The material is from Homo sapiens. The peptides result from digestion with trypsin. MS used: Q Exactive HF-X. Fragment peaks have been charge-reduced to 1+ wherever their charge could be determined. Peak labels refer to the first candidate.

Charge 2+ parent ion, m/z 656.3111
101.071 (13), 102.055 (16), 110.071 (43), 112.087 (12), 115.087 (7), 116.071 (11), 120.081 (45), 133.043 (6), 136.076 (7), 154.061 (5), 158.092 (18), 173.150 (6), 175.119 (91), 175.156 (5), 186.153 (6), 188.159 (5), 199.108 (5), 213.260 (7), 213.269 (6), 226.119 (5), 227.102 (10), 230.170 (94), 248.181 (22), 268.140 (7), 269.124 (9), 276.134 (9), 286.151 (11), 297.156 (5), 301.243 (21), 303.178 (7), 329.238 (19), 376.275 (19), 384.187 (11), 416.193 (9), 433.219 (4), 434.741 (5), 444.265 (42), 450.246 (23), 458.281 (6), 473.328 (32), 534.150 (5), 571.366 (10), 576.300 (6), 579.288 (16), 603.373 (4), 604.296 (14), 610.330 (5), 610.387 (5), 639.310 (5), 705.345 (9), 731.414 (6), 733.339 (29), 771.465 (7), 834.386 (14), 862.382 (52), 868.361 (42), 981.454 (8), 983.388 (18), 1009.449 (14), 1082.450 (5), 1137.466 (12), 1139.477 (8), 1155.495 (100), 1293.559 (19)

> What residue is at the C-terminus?
R (arginine).

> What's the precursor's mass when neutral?
Neutral mass = 2 × (m/z − 1.00728) = 1310.608 Da.

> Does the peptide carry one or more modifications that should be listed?
Yes, the following: a TMT 6/10/11-plex tag on the N-terminus and carbamidomethylation on C3.

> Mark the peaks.
175.119  y1
303.178  y2
450.246  y3
579.288  y4
868.361  y6
983.388  y7
329.238  b1
444.265  b2
604.296  b3
733.339  b4
862.382  b5
1009.449  b6
158.092  y1-NH3
286.151  y2-NH3
433.219  y3-NH3
301.243  a1
576.300  a3
705.345  a4
834.386  a5
981.454  a6
276.134  int(FQ)
534.150  int(DC(cam)EE)
101.071  imm. Q
102.055  imm. E
112.087  imm. R-NH3
120.081  imm. F
133.043  imm. C(cam)
230.170  whole tag

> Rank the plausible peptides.
(tmt)-VDC(cam)EEFQR 99%

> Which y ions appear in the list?
y1, y2, y3, y4, y6 and y7.